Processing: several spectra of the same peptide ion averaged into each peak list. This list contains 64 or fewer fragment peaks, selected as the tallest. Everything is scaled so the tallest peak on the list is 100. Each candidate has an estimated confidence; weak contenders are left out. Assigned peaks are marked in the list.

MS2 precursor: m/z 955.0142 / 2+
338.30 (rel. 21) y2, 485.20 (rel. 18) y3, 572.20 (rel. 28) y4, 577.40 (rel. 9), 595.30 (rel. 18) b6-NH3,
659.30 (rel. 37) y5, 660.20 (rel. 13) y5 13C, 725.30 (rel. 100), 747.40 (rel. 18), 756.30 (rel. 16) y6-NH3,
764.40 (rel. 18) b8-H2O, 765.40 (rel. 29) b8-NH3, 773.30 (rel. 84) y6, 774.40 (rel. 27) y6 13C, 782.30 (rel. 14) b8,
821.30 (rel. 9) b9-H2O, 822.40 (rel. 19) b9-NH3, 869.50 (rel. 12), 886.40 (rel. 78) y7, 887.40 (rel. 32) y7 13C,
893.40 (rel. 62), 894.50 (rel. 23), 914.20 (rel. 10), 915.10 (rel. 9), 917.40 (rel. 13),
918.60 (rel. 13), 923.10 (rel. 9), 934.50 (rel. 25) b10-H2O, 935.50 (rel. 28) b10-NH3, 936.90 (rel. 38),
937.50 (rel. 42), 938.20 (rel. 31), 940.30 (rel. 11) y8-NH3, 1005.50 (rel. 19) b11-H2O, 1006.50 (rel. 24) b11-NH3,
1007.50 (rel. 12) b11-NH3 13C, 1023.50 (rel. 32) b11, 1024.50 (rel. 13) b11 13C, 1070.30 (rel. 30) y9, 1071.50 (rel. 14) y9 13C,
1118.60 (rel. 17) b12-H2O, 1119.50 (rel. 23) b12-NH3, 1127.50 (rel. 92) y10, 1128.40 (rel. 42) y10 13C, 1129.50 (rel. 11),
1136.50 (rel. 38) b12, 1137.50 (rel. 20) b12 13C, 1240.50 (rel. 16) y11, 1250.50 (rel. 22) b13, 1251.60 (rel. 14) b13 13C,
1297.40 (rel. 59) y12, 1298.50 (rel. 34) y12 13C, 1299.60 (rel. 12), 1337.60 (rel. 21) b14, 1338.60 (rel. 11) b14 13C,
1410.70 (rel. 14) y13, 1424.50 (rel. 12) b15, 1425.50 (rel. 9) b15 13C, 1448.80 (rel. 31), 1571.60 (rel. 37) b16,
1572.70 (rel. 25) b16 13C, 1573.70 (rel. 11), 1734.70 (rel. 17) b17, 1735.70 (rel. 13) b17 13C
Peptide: NLGTLLGLGLALNSSM(ox)YR
Reliability: 99%
Also possible: none in contention
Mods: oxidation on M16; Monoisotopic mass: 1908.0139 Da; Explained intensity: 73%; Protein match: Glucose-6-phosphatase catalytic subunit 1 (G6pc1, P43428); Residues: 264-281; Taxon: Rattus norvegicus; Order taken from the database: N1-L5, L10-A11

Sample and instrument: Species of origin: Rattus norvegicus. Dissociation method: CID. Expect fragment mass errors of up to 0.5 m/z.